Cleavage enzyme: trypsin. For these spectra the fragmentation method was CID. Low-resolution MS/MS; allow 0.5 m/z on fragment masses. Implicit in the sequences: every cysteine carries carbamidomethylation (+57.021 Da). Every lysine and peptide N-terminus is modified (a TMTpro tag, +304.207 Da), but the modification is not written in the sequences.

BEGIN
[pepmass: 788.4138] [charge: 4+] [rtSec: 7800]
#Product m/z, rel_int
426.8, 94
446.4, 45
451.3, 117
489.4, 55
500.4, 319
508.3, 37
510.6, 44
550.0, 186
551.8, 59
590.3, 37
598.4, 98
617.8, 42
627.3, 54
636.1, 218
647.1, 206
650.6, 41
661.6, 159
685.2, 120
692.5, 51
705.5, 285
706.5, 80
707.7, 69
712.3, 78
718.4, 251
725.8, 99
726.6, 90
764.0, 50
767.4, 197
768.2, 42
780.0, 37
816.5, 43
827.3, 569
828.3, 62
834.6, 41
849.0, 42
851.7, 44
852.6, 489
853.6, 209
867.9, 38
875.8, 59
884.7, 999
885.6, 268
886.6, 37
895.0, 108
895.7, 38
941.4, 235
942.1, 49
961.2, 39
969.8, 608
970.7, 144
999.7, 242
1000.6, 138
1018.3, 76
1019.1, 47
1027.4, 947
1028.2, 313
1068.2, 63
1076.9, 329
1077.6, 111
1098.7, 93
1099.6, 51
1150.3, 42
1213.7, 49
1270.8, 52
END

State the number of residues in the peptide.
Residue count: 22.

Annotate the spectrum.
{"y4++": 446.4, "y8++": 661.6, "y11++": 827.3, "y12++": 884.7, "y13++": 941.4, "y14++": 969.8, "y14+++": 647.1, "y15++": 1027.4, "y15+++": 685.2, "y16++": 1076.9, "y16+++": 718.4, "y17++": 1150.3, "y17+++": 767.4, "b2": 489.4, "b4": 705.5, "b5": 852.6, "b5++": 426.8, "b6": 999.7, "b7": 1098.7, "b7++": 550.0, "b8": 1213.7, "b9": 1270.8, "b9++": 636.1, "b4 isotope": 706.5, "b5 isotope": 853.6, "b6 isotope": 1000.6, "b7 isotope": 1099.6}

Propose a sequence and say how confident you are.
LASEFFVDGLDSDESTLEHFKR [99%]

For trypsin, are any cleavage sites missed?
The count is 1, after K21.

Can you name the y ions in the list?
y4, y8, y11, y12, y13, y14, y15, y16 and y17.